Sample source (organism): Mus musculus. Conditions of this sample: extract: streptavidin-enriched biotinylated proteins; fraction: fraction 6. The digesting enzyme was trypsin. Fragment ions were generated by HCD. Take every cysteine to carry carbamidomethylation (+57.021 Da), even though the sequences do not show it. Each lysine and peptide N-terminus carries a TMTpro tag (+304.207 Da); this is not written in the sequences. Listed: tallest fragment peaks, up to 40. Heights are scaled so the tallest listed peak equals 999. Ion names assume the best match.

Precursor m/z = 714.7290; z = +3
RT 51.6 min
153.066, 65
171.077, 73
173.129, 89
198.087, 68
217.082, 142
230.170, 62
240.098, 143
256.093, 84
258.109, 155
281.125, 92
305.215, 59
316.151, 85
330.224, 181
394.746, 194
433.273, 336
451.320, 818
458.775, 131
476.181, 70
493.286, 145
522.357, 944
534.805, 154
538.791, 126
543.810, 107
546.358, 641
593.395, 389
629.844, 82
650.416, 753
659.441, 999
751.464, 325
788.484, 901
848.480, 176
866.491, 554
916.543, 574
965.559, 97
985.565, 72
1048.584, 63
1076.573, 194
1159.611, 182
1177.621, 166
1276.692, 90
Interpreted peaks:
y1: 451.320
y2: 522.357
y3: 593.395
y4: 650.416
y5: 751.464
y6: 866.491
y7: 965.559
b1: 433.273
b2: 546.358
b3: 659.441
b4: 788.484
b5: 916.543
b6: 1076.573
b7: 1177.621
b8: 1276.692
y6-H2O: 848.480
b7-H2O: 1159.611
a6: 1048.584
internal-DT: 217.082
internal-EQ-H2O: 240.098
internal-EQ: 258.109
internal-TVD: 316.151
internal-CTVD: 476.181
tag ion: 305.215
Matches:
- QLLEQCTVDTGAAK - firm, 99%
Formula: C79[13C]14H158N20[15N]4O30S
Calculated monoisotopic mass: 2141.1647 Da
Mass error: +0.2 ppm
Intensity explained: 84%
Taxon: Mus musculus
Neutral mass: 2141.165 Da
Specificity: one end was not made by the enzyme
Residues the ladder does not order: none